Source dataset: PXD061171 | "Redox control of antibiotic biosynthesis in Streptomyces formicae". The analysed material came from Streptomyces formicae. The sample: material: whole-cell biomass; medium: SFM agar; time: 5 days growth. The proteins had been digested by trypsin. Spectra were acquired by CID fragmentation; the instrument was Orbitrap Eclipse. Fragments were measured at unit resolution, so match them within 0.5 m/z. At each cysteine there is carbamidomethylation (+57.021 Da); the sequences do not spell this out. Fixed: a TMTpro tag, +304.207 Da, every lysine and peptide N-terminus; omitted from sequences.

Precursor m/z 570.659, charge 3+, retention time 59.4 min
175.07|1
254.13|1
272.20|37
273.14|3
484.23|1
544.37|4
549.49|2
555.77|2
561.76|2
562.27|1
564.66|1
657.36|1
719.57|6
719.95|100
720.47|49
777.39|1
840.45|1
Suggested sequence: AHVLDVDLRDPR (probable, 90%)
Modifications: only the fixed ones | Chemical formula: C68[13C]7H125N21[15N]2O22 | Calculated mass: 1708.9545 Da | Matched intensity: 64% | Cleavages seen: 1 of 11 | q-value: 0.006 | Protein match: Phosphodiester glycosidase domain-containing protein (KY5_0768, A0A291Q2S0) | Position in protein: 75-86 | Taxon: Streptomyces formicae | Order not shown by the fragments: A1-D10, P11-R12
Ion assignments:
| m/z | ion |
|---|---|
| 272.20 | y2 |
| 719.95 | b10²⁺ |